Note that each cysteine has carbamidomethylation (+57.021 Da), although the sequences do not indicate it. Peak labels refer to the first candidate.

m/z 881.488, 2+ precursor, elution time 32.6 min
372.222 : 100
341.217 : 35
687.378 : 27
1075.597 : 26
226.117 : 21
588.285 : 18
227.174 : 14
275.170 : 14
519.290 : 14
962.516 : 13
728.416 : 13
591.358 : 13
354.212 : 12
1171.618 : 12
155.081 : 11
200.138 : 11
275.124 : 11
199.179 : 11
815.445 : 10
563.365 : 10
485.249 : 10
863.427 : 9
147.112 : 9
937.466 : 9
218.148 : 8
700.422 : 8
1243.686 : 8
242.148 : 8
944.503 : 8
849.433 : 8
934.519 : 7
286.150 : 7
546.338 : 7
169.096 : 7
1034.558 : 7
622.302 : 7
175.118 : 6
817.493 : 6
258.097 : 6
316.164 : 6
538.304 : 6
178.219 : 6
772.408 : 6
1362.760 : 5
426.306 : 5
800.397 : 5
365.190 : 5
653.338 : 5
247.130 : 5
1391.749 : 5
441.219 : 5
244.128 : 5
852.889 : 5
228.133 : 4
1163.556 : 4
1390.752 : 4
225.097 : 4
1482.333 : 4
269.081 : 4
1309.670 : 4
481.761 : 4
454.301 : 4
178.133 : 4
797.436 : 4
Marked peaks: 147.112 [y_1] | 155.081 [PG internal] | 169.096 [PA internal] | 199.179 [a_2] | 200.138 [y_2-H2O] | 218.148 [y_2] | 225.097 [HS internal] | 226.117 [PGA internal] | 227.174 [b_2] | 228.133 [IN internal] | 247.130 [HH-CO internal] | 275.124 [HH internal] | 275.170 [y_3] | 316.164 [PAF internal] | 341.217 [b_3] | 354.212 [y_4-H2O] | 365.190 [NIH internal] | 372.222 [y_4] | 426.306 [a_4] | 454.301 [b_4] | 481.761 [b_8²⁺] | 485.249 [HSFL internal] | 519.290 [y_5] | 538.304 [b_9²⁺] | 563.365 [a_5] | 591.358 [b_5] | 687.378 [y_7] | 700.422 [a_6] | 728.416 [b_6] | 797.436 [b_7-H2O] | 815.445 [b_7] | 934.519 [a_8] | 944.503 [b_8-H2O] | 962.516 [b_8] | 1034.558 [y_10] | 1075.597 [b_9] | 1171.618 [y_11] | 1243.686 [b_11] | 1362.760 [a_12] | 1390.752 [b_12] | 1391.749 [b_12 isotope]
Proposed sequence: IINIHHSFLPAFPGAK [99%]
Calculated mass: 1760.9726 Da
Source protein: Formyltetrahydrofolate deformylase (purU, A5FHG8)
Residues: 188-203
Organism: Flavobacterium johnsoniae
Precursor neutral mass: 1760.961 Da
Stretches of unproven order: P10-A11

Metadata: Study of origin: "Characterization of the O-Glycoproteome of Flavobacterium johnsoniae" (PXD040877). Derived from Flavobacterium johnsoniae UW101. Conditions of this sample: strain: UW101; material: soluble fraction; extract: SDS-PAGE gel bands, trypsin digest. Protein cleavage by trypsin. The data come from Orbitrap Fusion Lumos.